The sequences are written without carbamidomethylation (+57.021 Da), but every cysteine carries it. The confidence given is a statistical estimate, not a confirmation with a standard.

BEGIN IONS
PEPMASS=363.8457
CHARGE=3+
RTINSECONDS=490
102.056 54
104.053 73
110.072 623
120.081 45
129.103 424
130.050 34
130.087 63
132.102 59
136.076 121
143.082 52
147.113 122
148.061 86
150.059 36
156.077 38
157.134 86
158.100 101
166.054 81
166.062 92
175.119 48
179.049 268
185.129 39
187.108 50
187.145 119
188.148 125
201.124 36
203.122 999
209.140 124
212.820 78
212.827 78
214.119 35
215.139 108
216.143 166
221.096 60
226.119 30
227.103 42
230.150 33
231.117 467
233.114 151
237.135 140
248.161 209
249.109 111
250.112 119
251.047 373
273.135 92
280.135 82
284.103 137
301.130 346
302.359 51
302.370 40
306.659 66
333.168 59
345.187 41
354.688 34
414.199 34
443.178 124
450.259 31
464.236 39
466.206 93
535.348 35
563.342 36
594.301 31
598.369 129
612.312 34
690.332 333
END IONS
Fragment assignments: 147.113 y1 +K | 248.161 y2 +T | 464.236 y4 +TD | 690.332 y6 +PE | 414.199 y7²⁺ +H | 129.103 y1-H2O | 130.087 y1-NH3 | 230.150 y2-H2O | 102.056 imm E | 110.072 imm H | 136.076 imm Y
ID: VYHPETDTK 85% / none of these 15%
Modified residues: none | Elemental formula: C48H72N12O17 | Mass error: +1.3 ppm | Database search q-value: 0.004

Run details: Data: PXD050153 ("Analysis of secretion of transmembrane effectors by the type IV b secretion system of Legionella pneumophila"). The sample was sourced from Legionella pneumophila. Digestion enzyme: trypsin. Measured on Q Exactive (HCD).